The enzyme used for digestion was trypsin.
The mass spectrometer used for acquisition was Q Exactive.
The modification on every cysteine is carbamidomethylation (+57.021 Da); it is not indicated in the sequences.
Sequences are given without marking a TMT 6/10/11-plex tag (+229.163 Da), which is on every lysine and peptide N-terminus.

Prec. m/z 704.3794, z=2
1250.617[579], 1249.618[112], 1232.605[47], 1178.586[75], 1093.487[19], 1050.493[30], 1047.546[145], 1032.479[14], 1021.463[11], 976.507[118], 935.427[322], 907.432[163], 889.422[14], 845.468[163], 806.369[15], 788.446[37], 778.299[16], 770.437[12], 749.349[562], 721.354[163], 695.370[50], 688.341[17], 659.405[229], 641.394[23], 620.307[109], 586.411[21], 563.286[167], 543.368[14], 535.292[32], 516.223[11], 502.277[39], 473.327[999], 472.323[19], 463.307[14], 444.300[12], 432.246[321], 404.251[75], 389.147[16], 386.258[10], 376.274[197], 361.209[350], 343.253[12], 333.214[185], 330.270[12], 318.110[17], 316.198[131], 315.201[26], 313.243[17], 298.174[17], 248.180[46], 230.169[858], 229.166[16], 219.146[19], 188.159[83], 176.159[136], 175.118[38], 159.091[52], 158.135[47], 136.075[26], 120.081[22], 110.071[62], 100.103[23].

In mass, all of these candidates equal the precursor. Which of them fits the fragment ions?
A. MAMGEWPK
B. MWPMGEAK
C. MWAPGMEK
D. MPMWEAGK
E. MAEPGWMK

A (MAMGEWPK).

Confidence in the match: 0.99
Annotation: 159.091 is Imm-W | 230.169 is tag ion | 318.110 is MGE internal | 333.214 is a1 | 361.209 is b1 | 376.274 is y1 | 389.147 is AMGE internal | 404.251 is a2 | 432.246 is b2 | 473.327 is y2 | 535.292 is a3 | 563.286 is b3 | 620.307 is b4 | 641.394 is y3-18 | 659.405 is y3 | 695.370 is precursor-18(2+) | 721.354 is a5 | 749.349 is b5 | 770.437 is y4-18 | 788.446 is y4 | 845.468 is y5 | 907.432 is a6 | 935.427 is b6 | 976.507 is y6 | 1032.479 is b7 | 1047.546 is y7